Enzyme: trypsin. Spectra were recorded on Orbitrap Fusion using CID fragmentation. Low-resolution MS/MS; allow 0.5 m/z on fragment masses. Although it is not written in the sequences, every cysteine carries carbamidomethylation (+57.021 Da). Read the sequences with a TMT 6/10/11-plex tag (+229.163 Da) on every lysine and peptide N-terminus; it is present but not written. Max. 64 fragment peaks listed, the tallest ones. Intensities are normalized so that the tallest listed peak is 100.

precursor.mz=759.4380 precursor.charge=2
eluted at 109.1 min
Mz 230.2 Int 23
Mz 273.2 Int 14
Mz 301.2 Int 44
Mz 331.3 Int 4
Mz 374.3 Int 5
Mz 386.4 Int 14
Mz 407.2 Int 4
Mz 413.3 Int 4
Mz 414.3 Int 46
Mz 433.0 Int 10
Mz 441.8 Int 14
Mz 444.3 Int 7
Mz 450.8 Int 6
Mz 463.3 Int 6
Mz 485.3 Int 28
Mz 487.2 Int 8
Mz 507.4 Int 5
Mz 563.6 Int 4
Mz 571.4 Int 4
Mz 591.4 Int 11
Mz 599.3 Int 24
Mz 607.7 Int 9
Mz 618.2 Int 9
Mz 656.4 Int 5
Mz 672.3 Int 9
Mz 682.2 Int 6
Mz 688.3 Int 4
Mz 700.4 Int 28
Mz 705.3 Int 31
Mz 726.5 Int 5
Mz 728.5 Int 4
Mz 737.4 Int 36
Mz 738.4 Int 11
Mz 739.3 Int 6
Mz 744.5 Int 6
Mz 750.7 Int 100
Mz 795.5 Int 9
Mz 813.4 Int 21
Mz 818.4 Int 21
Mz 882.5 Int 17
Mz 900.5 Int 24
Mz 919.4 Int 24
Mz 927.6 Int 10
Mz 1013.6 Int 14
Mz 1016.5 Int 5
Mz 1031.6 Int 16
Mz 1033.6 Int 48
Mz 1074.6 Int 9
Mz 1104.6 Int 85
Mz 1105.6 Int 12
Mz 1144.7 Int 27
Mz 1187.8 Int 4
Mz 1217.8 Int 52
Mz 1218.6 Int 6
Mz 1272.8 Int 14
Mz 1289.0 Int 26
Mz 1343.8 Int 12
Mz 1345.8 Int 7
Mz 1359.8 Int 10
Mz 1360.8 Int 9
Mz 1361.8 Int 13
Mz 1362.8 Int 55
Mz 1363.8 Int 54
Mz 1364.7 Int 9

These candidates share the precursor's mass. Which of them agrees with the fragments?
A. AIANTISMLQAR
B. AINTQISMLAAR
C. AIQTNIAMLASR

Answer: A
Matched b and y ions: 20 for A, 6 for B and 5 for C.

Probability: 99%
Fragment assignments:
a1 273.2
b1 301.2
y3 374.3
a2 386.4
b2 414.3
b3 485.3
y4 487.2
a4 571.4
b4 599.3
y5 618.2
y6-NH3 688.3
b5 700.4
y6 705.3
p-H2O^2 750.7
b6-H2O 795.5
b6 813.4
y7 818.4
b7-H2O 882.5
b7 900.5
y8 919.4
b8-H2O 1013.6
y9-NH3 1016.5
b8 1031.6
y9 1033.6
y10 1104.6
y10 13C 1105.6
b9 1144.7
y11 1217.8
b10 1272.8
b11 1343.8